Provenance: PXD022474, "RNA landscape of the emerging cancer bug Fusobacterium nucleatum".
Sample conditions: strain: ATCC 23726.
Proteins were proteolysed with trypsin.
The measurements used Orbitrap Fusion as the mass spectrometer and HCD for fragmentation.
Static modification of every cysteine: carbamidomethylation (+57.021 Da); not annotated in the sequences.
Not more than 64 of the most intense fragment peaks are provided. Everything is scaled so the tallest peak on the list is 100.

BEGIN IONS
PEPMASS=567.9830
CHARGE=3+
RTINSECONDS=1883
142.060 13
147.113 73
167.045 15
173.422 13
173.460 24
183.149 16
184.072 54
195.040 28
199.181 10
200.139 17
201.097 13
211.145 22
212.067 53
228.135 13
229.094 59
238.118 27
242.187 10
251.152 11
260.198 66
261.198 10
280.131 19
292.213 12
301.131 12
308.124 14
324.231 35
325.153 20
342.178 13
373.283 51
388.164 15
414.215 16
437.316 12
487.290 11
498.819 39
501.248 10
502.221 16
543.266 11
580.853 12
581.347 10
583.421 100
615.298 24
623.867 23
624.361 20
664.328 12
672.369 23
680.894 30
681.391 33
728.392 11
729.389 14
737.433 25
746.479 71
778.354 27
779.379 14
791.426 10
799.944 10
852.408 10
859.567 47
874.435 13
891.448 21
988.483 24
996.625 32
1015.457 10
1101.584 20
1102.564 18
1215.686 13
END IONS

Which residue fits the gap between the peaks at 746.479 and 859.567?
The two peaks differ by 113.088; this matches leucine or isoleucine (L/I), residue mass 113.084.

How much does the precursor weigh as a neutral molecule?
1700.927 Da, obtained as 3 × (m/z − 1.00728).

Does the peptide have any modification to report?
No.

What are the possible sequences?
NNLNSYHLYPILLK
P(correct): 0.99

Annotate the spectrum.
147.11 y1, 183.15 int PI-CO, 200.14 int NL-CO, 201.10 a2, 211.15 int PI, 212.07 b2-NH3, 228.14 int NL, 229.09 b2, 242.19 y2-H2O, 251.15 int HL, 260.20 y2, 292.21 y5++, 301.13 int YH, 324.23 int PIL, 325.15 b3-NH3, 342.18 b3, 373.28 y3, 388.16 int SYH, 414.22 int YHL, 437.32 int PILL, 487.29 int LYPI, 498.82 y8++, 501.25 int SYHL, 583.42 y5, 623.87 y10++, 672.37 y11-NH3++, 680.89 y11++, 681.39 y11++ isotope, 737.43 y12++, 746.48 y6, 859.57 y7, 996.63 y8

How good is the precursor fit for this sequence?
Taking 567.9823 as the calculated m/z, the error equals +1.3 ppm.